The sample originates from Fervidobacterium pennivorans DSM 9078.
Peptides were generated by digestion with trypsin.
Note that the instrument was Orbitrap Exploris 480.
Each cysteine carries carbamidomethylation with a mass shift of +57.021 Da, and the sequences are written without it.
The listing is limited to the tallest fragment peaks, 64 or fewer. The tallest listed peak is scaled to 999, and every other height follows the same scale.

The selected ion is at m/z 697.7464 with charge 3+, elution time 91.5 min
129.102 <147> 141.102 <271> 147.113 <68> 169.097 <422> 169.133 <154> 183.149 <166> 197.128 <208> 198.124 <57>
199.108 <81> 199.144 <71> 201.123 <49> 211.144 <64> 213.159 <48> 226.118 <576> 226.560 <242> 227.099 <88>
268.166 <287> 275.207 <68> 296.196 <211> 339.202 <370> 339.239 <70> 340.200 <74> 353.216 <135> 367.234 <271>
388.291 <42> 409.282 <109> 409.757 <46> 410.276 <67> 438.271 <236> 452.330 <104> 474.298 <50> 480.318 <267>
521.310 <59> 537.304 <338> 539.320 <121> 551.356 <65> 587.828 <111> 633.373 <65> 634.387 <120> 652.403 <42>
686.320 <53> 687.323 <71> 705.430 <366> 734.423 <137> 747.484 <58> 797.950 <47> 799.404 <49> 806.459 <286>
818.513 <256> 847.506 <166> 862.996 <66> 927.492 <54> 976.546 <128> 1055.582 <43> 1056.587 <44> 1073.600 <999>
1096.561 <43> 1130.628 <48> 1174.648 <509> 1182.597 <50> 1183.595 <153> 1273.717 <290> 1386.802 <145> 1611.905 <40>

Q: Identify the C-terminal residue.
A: The residue is lysine (K).

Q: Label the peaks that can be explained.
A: 129.102 [y1-18] | 141.102 [a2] | 147.113 [y1] | 169.097 [b2] | 169.133 [int. PV-28] | 183.149 [int. LP-28] | 197.128 [int. PV] | 198.124 [int. PQ-28] | 199.108 [int. TP] | 199.144 [int. VV] | 201.123 [int. VT] | 211.144 [int. LP] | 213.159 [int. VL] | 226.118 [int. PQ] | 268.166 [b3] | 275.207 [y2] | 296.196 [int. PVV] | 339.202 [int. LPQ] | 339.239 [a4] | 367.234 [b4] | 388.291 [y3] | 409.282 [int. PVVL] | 438.271 [int. VLPQ] | 480.318 [b5] | 537.304 [y9(2+)] | 539.320 [int. PQIVT] | 587.828 [y10(2+)] | 633.373 [y5] | 686.320 [int. PELTNM] | 705.430 [b7] | 734.423 [y6] | 797.950 [y14-17(2+)] | 806.459 [y14(2+)] | 818.513 [b8] | 847.506 [y7] | 862.996 [y15(2+)] | 976.546 [y8] | 1055.582 [y9-18] | 1056.587 [y9-18 iso1] | 1073.600 [y9] | 1174.648 [y10] | 1273.717 [y11] | 1386.802 [y12] | 1611.905 [y14]

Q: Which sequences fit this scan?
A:
1. APVVLPQIVTPELTNMLKK: 0.98

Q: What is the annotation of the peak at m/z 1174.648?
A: That peak, m/z 1174.648, is y10: the last 10 residues (TPELTNMLKK), charge 1+.

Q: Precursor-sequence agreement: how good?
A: The error is 0.0 ppm relative to the theoretical m/z of 697.7464.